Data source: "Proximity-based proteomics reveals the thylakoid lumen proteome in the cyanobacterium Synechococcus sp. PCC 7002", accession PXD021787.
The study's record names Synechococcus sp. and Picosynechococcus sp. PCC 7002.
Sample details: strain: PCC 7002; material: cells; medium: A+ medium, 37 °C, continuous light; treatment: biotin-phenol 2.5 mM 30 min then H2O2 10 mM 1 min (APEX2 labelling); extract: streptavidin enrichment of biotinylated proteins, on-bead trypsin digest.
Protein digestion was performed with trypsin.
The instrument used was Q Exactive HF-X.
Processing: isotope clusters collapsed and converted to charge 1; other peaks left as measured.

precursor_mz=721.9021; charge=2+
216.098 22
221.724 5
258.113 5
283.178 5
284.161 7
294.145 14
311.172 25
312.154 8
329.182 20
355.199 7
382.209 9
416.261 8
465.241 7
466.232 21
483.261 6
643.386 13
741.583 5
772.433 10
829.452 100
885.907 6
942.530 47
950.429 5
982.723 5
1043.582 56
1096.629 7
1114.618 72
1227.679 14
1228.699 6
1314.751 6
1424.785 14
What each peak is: y3 (416.261); y5 (643.386); y6 (772.433); y7 (829.452); y8 (942.530); y9 (1043.582); y10 (1114.618); y12 (1314.751); b2 (216.098); b3 (329.182); b3-H2O (311.172); b3-NH3 (312.154); b4-H2O (382.209); b5-H2O (483.261)
Best match: QSIATIGENIQIR (prob. 0.99)
PTMs: none
Elemental formula: C61H107N19O21
Theoretical neutral mass: 1441.7889 Da
Backbone bonds with an ion: 9 of 12
Protein match: Elongation factor Ts (tsf, B1XQQ0)
Neutral mass: 1441.790 Da